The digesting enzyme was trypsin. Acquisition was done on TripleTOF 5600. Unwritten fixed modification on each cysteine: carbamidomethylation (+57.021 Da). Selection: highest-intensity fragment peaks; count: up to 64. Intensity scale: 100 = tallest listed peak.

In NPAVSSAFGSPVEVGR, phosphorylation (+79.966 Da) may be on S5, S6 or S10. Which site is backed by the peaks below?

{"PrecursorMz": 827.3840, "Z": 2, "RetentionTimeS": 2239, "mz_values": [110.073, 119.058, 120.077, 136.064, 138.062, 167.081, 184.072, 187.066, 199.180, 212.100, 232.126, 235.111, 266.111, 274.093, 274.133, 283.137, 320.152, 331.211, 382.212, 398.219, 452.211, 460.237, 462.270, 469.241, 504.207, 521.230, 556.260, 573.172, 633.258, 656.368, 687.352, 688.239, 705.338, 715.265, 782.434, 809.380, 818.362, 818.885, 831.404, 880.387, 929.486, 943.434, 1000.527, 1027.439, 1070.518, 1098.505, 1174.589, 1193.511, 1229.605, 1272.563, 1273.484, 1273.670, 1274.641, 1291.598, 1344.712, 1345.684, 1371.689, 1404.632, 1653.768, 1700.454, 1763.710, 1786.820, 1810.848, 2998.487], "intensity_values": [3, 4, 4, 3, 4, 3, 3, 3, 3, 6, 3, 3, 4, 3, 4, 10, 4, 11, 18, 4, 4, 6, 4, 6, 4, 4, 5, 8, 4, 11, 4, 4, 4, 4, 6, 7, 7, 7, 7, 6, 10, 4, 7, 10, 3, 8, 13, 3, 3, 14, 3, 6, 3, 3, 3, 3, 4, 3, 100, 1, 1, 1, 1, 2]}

The site is S10, and the peptide is written NPAVSSAFGS[Phospho]PVEVGR. The modification must be on S10, not on S6, to fit b9 at 831.404, y8 at 880.387 and y10 at 1098.505. For b9 at 831.404, y8 at 880.387 and y10 at 1098.505, S10 gives a match and placement on S5 gives none.

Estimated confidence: high, 99%
What each peak is: 212.100: b2; 266.111: b3-NH3; 283.137: b3; 331.211: y3; 382.212: b4; 452.211: b5-NH3; 469.241: b5; 656.368: y6; 818.885: precursor-NH3++; 831.404: b9; 880.387: y8; 929.486: y9-H3PO4; 1000.527: y10-H3PO4; 1098.505: y10; 1174.589: y12-H3PO4; 1272.563: y12; 1273.670: y13-H3PO4; 1344.712: y14-H3PO4; 1404.632: b14-H2O; 1653.768: precursor